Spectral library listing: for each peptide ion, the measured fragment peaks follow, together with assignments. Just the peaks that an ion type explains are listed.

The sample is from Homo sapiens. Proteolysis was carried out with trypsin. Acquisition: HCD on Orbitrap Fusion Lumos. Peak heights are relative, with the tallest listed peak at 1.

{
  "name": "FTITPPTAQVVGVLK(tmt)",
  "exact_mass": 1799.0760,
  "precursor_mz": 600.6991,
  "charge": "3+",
  "mz": [1056.570,1038.564,957.506,940.496,939.495,843.588,829.446,811.438,758.409,744.518,740.401,669.924,669.422,645.450,594.325,588.429,495.257,489.360,463.255,445.245,435.258,398.205,384.225,376.276,367.198,344.197,316.188,299.173,298.177,296.161,278.150,256.166,249.123,231.113,230.170,221.128,215.139,200.103,199.107,187.144,181.097,173.092,171.112,157.096,155.081,120.081],
  "intensity": [0.039,0.021,0.151,0.062,0.056,0.087,0.064,0.038,0.037,0.377,0.058,0.221,0.147,1.000,0.197,0.174,0.333,0.853,0.105,0.065,0.018,0.058,0.085,0.772,0.110,0.130,0.036,0.020,0.027,0.083,0.056,0.042,0.146,0.137,0.149,0.172,0.086,0.044,0.025,0.047,0.022,0.025,0.032,0.023,0.025,0.153],
  "assignment": ["b10","b10-H2O","b9","b9-H2O 13C","b9-H2O","y6","b8","b8-H2O","b7","y5","b7-H2O","y11++ 13C","y11++","y4","internal PPTAQV","y3","internal PPTAQ","y2","b4","b4-H2O","a4","internal PTAQ","internal QVVG","y1","internal PPTA","b3-H2O","internal TIT","internal AQV","internal TIT-H2O","internal TPP","internal TPP-H2O","internal VVG","b2","b2-H2O","intact tag","a2","internal TI","internal AQ","internal TP","internal TI-CO","internal TP-H2O","internal TA","internal TP-CO","internal VG","internal TA-H2O","immonium F"]
}
Certainty: 99%

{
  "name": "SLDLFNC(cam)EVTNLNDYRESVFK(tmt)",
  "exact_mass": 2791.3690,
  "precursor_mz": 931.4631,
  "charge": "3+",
  "mz": [1386.713,1182.575,1174.566,1174.069,1109.545,1109.045,1100.535,1052.525,1052.021,1043.517,972.508,972.007,963.495,907.989,907.485,898.982,858.453,857.951,849.450,848.949,838.487,807.429,750.911,750.407,709.445,694.368,693.866,636.850,622.412,579.331,558.291,523.345,503.192,497.803,463.219,429.236,422.151,411.226,404.124,401.240,389.149,376.277,376.188,316.151,298.143,290.080,275.082,262.119,262.087,261.159,233.165,230.170,229.118,201.123,173.128,136.076,120.081],
  "intensity": [0.031,0.194,0.145,0.062,0.717,0.358,0.213,0.459,0.264,0.086,0.367,0.228,0.078,0.401,0.226,0.047,0.568,0.422,0.046,0.029,0.080,0.209,0.078,0.073,0.106,0.109,0.107,0.047,0.063,0.564,0.030,0.172,0.030,0.041,0.037,0.096,0.040,0.035,0.072,0.084,0.042,0.164,0.036,1.000,0.039,0.042,0.072,0.068,0.033,0.026,0.027,0.186,0.107,0.419,0.513,0.029,0.160],
  "assignment": ["y9","y17++","y17-NH3++ 13C","y17-NH3++","y16++ 13C","y16++","y16-NH3++","y15++ 13C","y15++","y15-NH3++","y14++ 13C","y14++","y14-NH3++","y13++ 13C","y13++","y13-NH3++","y12++ 13C","y12++","y12-H2O++ 13C","y12-H2O++","y5","y11++","y10++ 13C","y10++","y4","y9++ 13C","y9++","y8++","y3","y7++","b5-H2O","y2","internal NC(cam)EV","y6++","internal ESVF","b4","internal FNC(cam)","b4-H2O","internal NC(cam)E","a4","internal C(cam)EV","y1","internal DLF","b3","b3-H2O","internal C(cam)E","internal NC(cam)","internal FN","internal C(cam)E-CO","internal LF","internal LF-CO","intact tag","internal LD","b2","a2","immonium Y","immonium F"]
}
Certainty: 99%

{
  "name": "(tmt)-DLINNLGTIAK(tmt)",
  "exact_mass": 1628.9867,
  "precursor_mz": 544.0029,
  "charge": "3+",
  "mz": [1070.604,1053.594,1052.595,969.554,952.529,912.536,884.543,813.538,799.451,782.425,771.456,718.465,700.455,685.408,661.443,657.413,571.365,560.397,473.302,458.282,447.313,430.287,376.276,350.731,345.197,272.191,230.170,229.093,228.134,215.139,200.139,197.128,187.144,159.077],
  "intensity": [0.034,0.084,0.081,0.058,0.018,0.051,0.025,0.019,0.627,0.059,0.103,0.346,0.229,0.525,0.102,0.036,0.349,0.231,0.049,0.404,1.000,0.067,0.392,0.039,0.125,0.015,0.266,0.065,0.015,0.020,0.023,0.017,0.061,0.017],
  "assignment": ["b8","b8-H2O 13C","b8-H2O","b7","b7-NH3","b6","a6","y6-H2O","b5","b5-NH3","a5","y5","y5-H2O","b4","y4","a4","b3","y3","y7++","b2","y2","a2","y1","y5-H2O++","b1","y3-NH3++","intact tag","internal NN","internal IN","internal TI","internal IN-CO","internal TI-H2O","internal TI-CO","internal GT"]
}
Certainty: 99%

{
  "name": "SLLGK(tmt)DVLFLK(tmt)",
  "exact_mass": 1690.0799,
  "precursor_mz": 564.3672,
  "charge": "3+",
  "mz": [1056.667,1055.671,963.605,942.578,925.572,924.572,914.583,848.581,843.512,825.499,749.511,745.990,728.486,689.447,660.936,643.397,641.451,636.428,629.382,572.362,530.314,528.371,489.360,473.294,471.797,462.793,415.287,376.277,356.236,328.187,314.208,296.197,261.161,233.165,230.170,227.176,215.103,213.159,201.124,199.181,187.108,185.165,183.113,173.129,120.081],
  "intensity": [0.033,0.030,0.082,0.082,0.029,0.027,0.038,0.064,0.194,0.038,0.788,0.118,0.043,0.234,0.029,0.474,0.025,1.000,0.177,0.028,0.472,0.228,0.824,0.060,0.031,0.042,0.168,0.849,0.074,0.024,0.034,0.035,0.044,0.138,0.386,0.145,0.051,0.030,0.288,0.049,0.100,0.029,0.024,0.929,0.176],
  "assignment": ["b8 13C","b8","y6","b7","b7-H2O 13C","b7-H2O","a7","y5","b6","b6-H2O","y4","y9++","b5","y8++","y7++","internal LGK(tmt)D","internal LLGK(tmt)","y3","internal GK(tmt)DV","internal K(tmt)DV","internal GK(tmt)D","internal LGK(tmt)","y2","internal K(tmt)D","b7++","b7-H2O++","internal GK(tmt)","y1","b5-NH3++","internal DVL","b3","b3-H2O","internal LF","internal LF-CO","intact tag","internal LL","internal DV","internal VL","b2","internal LL-CO","internal DV-CO","internal VL-CO","b2-H2O","a2","immonium F"]
}
Certainty: 99%